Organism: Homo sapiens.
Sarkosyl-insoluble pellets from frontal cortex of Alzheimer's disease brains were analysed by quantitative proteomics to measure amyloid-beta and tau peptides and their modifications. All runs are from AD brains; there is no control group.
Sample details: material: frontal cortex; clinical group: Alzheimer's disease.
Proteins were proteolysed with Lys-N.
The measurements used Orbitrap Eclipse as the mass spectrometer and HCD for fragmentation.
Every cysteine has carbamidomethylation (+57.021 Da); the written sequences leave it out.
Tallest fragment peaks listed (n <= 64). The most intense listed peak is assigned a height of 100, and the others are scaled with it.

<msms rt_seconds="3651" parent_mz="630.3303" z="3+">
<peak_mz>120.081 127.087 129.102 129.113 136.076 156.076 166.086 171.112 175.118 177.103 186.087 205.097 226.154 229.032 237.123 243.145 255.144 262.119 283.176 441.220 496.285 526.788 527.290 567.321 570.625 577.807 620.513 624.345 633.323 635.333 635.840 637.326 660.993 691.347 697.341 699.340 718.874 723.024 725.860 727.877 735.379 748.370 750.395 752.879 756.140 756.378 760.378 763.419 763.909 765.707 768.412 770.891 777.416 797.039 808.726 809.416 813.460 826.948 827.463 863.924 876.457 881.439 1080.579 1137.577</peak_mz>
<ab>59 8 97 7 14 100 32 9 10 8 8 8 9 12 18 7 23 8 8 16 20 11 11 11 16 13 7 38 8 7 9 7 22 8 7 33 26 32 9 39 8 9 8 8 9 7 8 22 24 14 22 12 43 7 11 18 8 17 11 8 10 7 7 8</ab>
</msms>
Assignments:
156.076 → y1 +H
255.144 → y2 +V
496.285 → y5 +GAL
567.321 → y6 +A
624.345 → y7 +G
809.416 → y9 +GQ
750.395 → y16++
243.145 → b2 +KN
876.457 → b8
1137.577 → b11 +GFG
633.323 → b12++ +Q
697.341 → b14++ +GA
725.860 → b15++ +G
735.379 → y8-NH3
752.879 → b16-NH3++
186.087 → internal GAG
262.119 → internal GFG
283.176 → internal GPK
120.081 → immonium F
Putative peptide: KNFGPKGFGFGQGAGALVH, high
Theoretical neutral mass: 1887.9744 Da
Intensity explained: 33%
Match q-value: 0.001
Species: Homo sapiens
Observed mass: 1887.969 Da
Termini: one end was not made by the enzyme